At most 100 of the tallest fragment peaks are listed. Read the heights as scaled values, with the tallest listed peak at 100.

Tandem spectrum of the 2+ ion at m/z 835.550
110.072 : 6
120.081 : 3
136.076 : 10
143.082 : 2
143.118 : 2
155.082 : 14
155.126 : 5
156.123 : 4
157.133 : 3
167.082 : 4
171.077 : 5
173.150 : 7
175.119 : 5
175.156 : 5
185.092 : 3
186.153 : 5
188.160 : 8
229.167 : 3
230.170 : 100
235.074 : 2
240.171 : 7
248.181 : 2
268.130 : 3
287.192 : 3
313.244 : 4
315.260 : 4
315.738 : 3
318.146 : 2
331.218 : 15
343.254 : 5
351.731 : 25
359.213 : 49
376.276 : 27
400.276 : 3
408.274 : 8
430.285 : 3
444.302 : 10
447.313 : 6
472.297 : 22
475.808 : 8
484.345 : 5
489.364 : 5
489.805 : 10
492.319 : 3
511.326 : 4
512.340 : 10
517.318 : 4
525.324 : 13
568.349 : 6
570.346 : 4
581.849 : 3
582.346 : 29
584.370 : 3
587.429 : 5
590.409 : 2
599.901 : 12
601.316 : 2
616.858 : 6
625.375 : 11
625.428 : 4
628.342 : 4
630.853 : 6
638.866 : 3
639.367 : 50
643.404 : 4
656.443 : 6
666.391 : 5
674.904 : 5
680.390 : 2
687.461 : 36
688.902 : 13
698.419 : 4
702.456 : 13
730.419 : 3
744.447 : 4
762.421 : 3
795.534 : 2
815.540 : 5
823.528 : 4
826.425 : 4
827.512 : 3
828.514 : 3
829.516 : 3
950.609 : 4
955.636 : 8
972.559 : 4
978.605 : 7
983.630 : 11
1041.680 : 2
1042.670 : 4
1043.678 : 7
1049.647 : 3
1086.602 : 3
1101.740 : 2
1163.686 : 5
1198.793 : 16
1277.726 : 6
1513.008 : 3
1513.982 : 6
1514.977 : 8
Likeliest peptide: (tmt)-ELPGK(tmt)PTIK(tmt)
Confidence in the match: firm, 99%
Alternative assignments: -
Modifications: a TMT 6/10/11-plex tag on the N-terminus, a TMT 6/10/11-plex tag on K5 and a TMT 6/10/11-plex tag on K9
Bonds covered: 7 of 8
Protein match: Myosin-binding protein C, fast-type (Mybpc2, Q5XKE0)
Species: Mus musculus
Precursor neutral mass: 1669.085 Da
Residues whose order the peaks leave open: G4-K5
Matched peaks:
376.276 y1
489.364 y2
590.409 y3
687.461 y4
1101.740 y6
1198.793 y7
599.901 y7 2+
656.443 y8 2+
359.213 b1
472.297 b2
983.630 b5
492.319 b5 2+
331.218 a1
444.302 a2
955.636 a5
512.340 internal PGK(tmt)
625.428 internal LPGK(tmt)
823.528 internal PGK(tmt)PTI
230.170 whole tag

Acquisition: The sample analysed here came from Mus musculus. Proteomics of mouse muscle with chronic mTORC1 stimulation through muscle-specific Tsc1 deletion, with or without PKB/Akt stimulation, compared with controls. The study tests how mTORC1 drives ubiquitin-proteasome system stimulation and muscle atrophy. Sample conditions: material: skeletal muscle. The protease here was trypsin. The mass spectrometer was Q Exactive HF.